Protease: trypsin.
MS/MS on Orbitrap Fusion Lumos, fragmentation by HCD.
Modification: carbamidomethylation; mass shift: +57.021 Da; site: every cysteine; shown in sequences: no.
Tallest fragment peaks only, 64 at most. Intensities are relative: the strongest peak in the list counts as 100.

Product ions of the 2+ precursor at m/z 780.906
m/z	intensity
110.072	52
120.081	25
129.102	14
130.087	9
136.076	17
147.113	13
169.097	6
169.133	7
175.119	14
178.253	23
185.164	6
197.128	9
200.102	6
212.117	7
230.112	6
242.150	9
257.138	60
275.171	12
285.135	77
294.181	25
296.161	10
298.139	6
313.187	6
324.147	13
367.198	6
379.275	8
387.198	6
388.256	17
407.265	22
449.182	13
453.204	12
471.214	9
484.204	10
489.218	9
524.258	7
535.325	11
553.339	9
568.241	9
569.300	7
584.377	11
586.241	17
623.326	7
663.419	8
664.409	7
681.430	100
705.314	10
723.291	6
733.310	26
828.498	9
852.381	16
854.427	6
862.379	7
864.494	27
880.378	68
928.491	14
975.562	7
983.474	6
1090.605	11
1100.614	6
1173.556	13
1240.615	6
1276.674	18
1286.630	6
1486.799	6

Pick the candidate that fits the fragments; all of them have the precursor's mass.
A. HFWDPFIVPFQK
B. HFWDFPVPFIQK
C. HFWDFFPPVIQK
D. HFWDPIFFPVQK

Candidate C, HFWDFFPPVIQK. Series b and y, matched ions: 9 for A, 14 for B, 16 for C and 9 for D.

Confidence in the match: secure
Fragment annotation: immonium H at 110.072, immonium F at 120.081, y1-H2O at 129.102, y1-NH3 at 130.087, y1 at 147.113, int. PV-CO at 169.133, int. PV at 197.128, int. IQ at 242.150, a2 at 257.138, y2 at 275.171, b2 at 285.135, int. PPV at 294.181, y3 at 388.256, int. PPVI at 407.265, int. FWD at 449.182, b3-H2O at 453.204, b3 at 471.214, b7++ at 489.218, int. PPVIQ at 535.325, y5 at 584.377, b4 at 586.241, y6-NH3 at 664.409, y6 at 681.430, a5 at 705.314, b5 at 733.310, y7 at 828.498, a6 at 852.381, b6 at 880.378, y8 at 975.562, b9 at 1173.556, y10 at 1276.674, b10 at 1286.630